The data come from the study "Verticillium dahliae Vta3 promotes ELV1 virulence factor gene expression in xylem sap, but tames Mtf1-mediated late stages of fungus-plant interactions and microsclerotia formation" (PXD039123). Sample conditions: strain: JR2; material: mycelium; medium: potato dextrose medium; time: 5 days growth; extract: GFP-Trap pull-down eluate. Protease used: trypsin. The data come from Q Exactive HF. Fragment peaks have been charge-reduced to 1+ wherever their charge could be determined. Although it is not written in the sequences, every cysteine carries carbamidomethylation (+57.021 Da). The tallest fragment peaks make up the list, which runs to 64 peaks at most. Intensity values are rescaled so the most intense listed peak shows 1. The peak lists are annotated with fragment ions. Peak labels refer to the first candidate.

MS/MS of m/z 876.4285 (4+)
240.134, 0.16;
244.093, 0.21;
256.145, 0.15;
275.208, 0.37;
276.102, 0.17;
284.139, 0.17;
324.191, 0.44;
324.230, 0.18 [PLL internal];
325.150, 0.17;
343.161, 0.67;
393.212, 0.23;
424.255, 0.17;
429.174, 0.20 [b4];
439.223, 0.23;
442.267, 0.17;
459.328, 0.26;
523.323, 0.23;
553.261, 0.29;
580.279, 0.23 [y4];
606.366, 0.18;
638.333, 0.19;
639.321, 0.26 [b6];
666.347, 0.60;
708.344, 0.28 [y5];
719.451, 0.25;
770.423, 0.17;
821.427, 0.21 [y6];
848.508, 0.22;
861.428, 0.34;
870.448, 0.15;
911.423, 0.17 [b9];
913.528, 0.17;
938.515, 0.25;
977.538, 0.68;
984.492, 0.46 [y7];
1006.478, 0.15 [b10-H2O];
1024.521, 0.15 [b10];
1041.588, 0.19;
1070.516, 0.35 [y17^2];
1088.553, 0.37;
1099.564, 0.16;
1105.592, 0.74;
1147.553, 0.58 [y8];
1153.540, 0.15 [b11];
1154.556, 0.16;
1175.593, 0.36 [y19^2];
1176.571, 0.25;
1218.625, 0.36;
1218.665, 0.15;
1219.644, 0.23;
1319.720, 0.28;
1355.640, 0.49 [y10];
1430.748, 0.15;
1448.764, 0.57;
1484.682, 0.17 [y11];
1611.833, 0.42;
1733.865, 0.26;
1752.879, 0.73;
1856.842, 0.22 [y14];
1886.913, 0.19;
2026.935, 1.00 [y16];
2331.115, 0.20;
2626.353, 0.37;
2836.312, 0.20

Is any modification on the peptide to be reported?
No, there is none to report.

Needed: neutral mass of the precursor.
Using (m/z − 1.00728) × 4, the mass is 3501.685 Da.

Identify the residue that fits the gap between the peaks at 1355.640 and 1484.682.
It works out to 129.042, which fits glutamate (E) (residue mass 129.043).

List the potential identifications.
1) ANQDPITGNLEPLLGIDAWEHAYYLQYQNR	confident

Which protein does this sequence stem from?
superoxide dismutase (VDGE_10207, A0A444RYS7), residues 212 to 241 (shared; other genes: 1).

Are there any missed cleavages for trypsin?
None present.

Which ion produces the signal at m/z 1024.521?
The peak at m/z 1024.521 is assigned to b10, which represents the first 10 residues (ANQDPITGNL), charge 1+.

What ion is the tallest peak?
Peak m/z 2026.935 -> y16: the last 16 residues (GIDAWEHAYYLQYQNR), charge 1+.